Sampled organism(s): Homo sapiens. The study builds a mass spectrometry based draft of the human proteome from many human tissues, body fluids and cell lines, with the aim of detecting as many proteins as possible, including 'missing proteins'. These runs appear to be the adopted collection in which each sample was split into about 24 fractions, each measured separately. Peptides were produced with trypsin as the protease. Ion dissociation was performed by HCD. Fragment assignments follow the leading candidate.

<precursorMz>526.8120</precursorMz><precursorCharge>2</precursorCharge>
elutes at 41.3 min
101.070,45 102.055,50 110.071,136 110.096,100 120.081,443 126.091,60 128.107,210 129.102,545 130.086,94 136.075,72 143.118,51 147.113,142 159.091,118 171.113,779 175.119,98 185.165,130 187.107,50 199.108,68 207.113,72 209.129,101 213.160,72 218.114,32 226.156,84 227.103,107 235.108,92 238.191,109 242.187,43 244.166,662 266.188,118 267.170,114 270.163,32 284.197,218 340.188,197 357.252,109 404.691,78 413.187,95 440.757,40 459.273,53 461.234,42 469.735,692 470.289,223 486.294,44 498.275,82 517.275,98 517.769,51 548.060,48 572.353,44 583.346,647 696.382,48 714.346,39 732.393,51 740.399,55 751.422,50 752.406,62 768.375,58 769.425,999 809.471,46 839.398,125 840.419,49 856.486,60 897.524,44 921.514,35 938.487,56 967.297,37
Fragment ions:
- y1, 147.113
- y2, 244.166
- y3, 357.252
- y4, 486.294
- y5, 583.346
- y6, 769.425
- y7, 897.524
- b2, 284.197
- b5, 696.382
- y1-H2O, 129.102
- y1-NH3, 130.086
- y2-H2O, 226.156
- y6-H2O, 751.422
- y6-NH3, 752.406
- y7-NH3++, 440.757
- b2-H2O, 266.188
- b2-NH3, 267.170
- a1, 128.107
- int(PE-CO), 199.108
- int(PE), 227.103
- int(PEL), 340.188
- int(WPE), 413.187
- immonium E, 102.055
- immonium W, 159.091
Potential peptides: {"[+42.0106]-LKWPELPK": "almost certain"}
Mods: acetylation on the N-terminus
Precursor error: +2.7 ppm
Bond coverage: 7 of 7
Precursor neutral mass: 1051.609 Da